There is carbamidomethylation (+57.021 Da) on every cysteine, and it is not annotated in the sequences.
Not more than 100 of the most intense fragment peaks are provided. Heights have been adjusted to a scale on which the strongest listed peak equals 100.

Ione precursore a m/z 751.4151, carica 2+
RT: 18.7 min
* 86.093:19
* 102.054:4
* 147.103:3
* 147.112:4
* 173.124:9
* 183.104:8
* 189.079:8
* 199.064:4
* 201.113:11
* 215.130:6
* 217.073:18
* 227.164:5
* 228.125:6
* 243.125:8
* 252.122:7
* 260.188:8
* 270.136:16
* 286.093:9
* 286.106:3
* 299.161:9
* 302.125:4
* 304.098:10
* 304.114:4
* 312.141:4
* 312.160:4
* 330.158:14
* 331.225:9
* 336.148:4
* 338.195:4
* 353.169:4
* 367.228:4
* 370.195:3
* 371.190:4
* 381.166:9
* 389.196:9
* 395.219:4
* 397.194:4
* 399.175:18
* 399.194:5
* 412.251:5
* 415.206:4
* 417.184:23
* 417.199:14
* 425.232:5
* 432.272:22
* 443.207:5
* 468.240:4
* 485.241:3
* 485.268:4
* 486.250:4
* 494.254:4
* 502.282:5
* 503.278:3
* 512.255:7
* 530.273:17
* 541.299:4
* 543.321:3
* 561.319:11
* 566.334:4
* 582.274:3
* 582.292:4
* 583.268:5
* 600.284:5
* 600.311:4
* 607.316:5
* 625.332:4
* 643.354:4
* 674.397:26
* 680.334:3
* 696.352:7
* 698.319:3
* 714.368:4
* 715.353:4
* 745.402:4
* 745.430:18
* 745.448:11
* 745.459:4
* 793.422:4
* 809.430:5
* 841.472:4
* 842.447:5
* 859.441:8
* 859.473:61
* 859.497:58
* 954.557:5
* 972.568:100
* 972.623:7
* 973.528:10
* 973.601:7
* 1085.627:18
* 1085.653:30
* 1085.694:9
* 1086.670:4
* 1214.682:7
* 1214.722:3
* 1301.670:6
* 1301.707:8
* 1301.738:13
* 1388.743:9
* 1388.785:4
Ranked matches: {"LSSEILNALETALK": 0.99}
Modifications: none
Calculated monoisotopic mass: 1500.8399 Da
Matched intensity: 40%
Bond coverage: 12 of 13
Fragment annotation: y1 147.112, y3 331.225, y4 432.272, y5 561.319, y6 674.397, y7 745.448, y8 859.497, y9 972.568, y10 1085.653, y10(2+) 543.321, y11 1214.682, y12 1301.738, y13 1388.743, b4 417.199, b5 530.273, b6 643.354, y8-18 841.472, y8-17 842.447, y9-18 954.557, b4-18 399.194, a2 173.124, a5 502.282, int ILNA 412.251, imm E 102.054

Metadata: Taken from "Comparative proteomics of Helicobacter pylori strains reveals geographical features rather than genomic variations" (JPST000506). Experimental condition: organism: Helicobacter pylori. The protease here was trypsin.